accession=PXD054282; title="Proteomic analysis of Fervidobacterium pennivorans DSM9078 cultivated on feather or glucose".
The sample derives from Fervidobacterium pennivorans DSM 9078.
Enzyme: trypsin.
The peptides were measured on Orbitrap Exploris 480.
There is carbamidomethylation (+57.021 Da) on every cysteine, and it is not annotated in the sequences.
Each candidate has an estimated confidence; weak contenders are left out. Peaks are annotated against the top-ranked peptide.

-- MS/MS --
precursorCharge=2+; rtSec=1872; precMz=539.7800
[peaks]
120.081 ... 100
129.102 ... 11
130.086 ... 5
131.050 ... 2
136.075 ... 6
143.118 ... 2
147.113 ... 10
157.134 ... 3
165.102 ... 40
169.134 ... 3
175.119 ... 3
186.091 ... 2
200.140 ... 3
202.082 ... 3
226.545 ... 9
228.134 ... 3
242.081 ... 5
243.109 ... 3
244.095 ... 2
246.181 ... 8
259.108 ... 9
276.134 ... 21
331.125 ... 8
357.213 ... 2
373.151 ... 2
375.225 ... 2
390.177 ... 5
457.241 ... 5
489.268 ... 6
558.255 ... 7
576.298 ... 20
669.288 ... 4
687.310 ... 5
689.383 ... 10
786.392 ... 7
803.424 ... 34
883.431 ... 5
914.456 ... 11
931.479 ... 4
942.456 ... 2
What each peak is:
m/z 147.113: y1 +K
m/z 246.181: y2 +V
m/z 375.225: y3 +E
m/z 489.268: y4 +N
m/z 576.298: y5 +S
m/z 689.383: y6 +I
m/z 803.424: y7 +N
m/z 931.479: y8 +Q
m/z 276.134: b2 +FQ
m/z 390.177: b3 +N
m/z 129.102: y1-H2O
m/z 130.086: y1-NH3
m/z 357.213: y3-H2O
m/z 786.392: y7-NH3
m/z 914.456: y8-NH3
m/z 457.241: y8-H2O 2+
m/z 259.108: b2-NH3
m/z 373.151: b3-NH3
m/z 687.310: b6-NH3
m/z 200.140: internal-NI-CO
m/z 202.082: internal-SN
m/z 228.134: internal-NI
m/z 243.109: internal-QN
m/z 244.095: internal-NE
m/z 331.125: internal-SNE
m/z 120.081: imm(F)
Assignment: FQNISNEVK - confident
Modified residues: none
Formula: C47H75N13O16
Theoretical neutral mass: 1077.5455 Da
Precursor mass error: -0.0 ppm
Share of listed intensity explained: 76%
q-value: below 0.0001
Protein: Cellobiose phosphorylase (Ferpe_0439, H9UAN6)
Residues: 148-156